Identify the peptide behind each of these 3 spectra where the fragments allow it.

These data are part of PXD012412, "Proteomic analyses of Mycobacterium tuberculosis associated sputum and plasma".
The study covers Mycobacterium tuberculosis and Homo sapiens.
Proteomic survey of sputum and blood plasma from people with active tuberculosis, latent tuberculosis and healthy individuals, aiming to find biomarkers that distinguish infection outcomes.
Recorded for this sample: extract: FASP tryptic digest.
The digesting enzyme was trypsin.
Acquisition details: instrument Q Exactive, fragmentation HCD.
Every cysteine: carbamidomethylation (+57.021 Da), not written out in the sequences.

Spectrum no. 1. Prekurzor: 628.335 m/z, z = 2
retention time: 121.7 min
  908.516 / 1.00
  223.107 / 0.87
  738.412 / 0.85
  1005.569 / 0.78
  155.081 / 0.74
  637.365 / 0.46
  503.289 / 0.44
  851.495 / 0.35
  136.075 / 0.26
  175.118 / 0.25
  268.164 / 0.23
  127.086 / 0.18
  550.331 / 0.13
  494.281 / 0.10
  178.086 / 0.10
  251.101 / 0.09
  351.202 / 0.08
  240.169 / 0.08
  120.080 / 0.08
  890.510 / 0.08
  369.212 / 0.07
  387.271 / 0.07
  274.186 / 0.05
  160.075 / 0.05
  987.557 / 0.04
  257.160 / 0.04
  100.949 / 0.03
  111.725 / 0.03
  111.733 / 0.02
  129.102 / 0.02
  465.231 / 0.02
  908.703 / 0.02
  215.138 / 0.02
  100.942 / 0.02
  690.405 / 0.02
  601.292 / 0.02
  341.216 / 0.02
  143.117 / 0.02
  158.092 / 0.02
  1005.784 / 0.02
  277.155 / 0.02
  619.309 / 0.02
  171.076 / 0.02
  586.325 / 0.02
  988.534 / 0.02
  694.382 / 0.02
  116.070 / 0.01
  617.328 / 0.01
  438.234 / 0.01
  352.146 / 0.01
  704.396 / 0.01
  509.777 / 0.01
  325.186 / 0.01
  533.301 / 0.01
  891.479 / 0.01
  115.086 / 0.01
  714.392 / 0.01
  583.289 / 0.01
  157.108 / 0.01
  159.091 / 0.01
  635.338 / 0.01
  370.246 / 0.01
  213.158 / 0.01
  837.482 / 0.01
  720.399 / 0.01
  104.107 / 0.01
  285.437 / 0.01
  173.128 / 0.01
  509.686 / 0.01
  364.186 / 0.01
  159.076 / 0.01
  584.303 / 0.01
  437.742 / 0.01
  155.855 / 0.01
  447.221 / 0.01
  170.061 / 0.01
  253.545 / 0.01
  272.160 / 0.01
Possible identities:
  SYPGLTSYLVR [0.99]
Annotated peaks:
175.118: y1
274.186: y2
387.271: y3
550.331: y4
637.365: y5
738.412: y6
851.495: y7
908.516: y8
1005.569: y9
503.289: y9^2
251.101: b2
619.309: b6
157.108: y1-H2O
158.092: y1-NH3
257.160: y2-NH3
370.246: y3-NH3
533.301: y4-NH3
720.399: y6-H2O
890.510: y8-H2O
987.557: y9-H2O
988.534: y9-NH3
494.281: y9-H2O^2
601.292: b6-H2O
223.107: a2
127.086: int. PG-CO
155.081: int. PG
213.158: int. LV
215.138: int. LT
268.164: int. PGL
272.160: int. GLT
277.155: int. YL
352.146: int. TSY
364.186: int. SYL
369.212: int. PGLT
465.231: int. LTSY
136.075: Y immonium

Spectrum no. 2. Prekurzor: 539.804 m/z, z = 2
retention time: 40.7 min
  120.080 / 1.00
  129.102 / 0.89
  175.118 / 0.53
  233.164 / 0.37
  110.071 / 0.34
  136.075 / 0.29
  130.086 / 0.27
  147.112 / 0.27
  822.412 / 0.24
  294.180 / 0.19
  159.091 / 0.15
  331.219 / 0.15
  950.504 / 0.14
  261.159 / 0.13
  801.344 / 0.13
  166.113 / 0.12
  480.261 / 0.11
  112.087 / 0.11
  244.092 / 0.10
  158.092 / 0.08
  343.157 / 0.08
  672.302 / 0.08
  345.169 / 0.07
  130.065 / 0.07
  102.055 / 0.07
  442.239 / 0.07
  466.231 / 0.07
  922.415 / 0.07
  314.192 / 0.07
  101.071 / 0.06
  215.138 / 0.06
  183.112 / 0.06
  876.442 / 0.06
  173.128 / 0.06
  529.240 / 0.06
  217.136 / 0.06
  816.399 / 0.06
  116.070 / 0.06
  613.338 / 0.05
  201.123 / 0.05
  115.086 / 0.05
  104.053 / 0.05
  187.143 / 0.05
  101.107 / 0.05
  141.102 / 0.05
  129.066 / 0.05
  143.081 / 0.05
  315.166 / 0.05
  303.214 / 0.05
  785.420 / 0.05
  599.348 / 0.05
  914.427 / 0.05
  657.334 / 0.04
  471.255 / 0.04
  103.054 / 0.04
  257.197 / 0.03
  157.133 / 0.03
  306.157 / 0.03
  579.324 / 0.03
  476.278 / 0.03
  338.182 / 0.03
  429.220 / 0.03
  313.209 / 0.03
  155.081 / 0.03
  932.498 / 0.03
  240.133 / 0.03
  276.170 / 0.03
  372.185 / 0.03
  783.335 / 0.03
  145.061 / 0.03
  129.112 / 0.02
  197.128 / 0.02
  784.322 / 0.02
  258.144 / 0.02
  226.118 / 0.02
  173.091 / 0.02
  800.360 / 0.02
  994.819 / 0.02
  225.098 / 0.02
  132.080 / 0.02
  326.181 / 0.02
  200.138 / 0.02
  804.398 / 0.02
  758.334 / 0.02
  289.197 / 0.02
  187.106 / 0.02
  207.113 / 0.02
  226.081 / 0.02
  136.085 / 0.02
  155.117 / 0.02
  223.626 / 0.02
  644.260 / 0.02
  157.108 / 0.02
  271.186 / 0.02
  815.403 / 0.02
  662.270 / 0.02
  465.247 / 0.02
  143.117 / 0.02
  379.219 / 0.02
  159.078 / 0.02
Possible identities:
  KKGADVWFK [0.99]
Annotated peaks:
147.112: y1
294.180: y2
480.261: y3
579.324: y4
822.412: y7
950.504: y8
257.197: b2
599.348: b6
785.420: b7
932.498: b8
129.102: y1-H2O
130.086: y1-NH3
276.170: y2-H2O
804.398: y7-H2O
101.107: a1
244.092: int. GAD
343.157: int. GADV
372.185: int. KGAD
120.080: F immonium
159.091: W immonium

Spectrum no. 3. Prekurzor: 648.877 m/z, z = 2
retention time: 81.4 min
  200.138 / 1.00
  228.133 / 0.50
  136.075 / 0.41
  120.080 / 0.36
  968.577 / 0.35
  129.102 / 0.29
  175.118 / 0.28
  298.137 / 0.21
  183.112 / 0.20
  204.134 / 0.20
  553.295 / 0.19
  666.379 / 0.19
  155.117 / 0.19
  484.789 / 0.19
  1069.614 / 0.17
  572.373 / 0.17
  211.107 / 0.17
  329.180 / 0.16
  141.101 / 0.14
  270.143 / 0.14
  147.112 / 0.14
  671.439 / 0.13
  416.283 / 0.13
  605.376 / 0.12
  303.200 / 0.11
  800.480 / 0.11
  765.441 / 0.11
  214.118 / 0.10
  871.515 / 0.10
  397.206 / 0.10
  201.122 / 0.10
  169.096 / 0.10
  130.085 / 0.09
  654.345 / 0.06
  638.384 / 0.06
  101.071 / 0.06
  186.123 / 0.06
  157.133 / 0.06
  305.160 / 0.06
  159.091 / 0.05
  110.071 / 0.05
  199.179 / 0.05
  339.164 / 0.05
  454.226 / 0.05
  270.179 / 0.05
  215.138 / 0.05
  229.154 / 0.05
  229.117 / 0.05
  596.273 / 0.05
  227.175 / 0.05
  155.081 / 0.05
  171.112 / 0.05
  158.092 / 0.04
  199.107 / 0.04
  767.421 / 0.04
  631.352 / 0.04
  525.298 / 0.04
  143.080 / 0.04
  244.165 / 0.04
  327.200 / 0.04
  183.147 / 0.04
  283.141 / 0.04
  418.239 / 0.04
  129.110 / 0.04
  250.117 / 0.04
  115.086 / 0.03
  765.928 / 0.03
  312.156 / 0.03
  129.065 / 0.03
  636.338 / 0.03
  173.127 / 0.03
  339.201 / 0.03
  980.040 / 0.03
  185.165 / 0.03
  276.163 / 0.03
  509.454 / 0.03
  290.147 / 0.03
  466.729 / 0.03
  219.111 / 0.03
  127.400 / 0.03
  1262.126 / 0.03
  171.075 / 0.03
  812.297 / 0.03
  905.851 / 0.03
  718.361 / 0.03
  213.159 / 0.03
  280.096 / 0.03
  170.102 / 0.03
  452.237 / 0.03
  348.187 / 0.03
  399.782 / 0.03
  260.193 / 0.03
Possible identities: no reliable match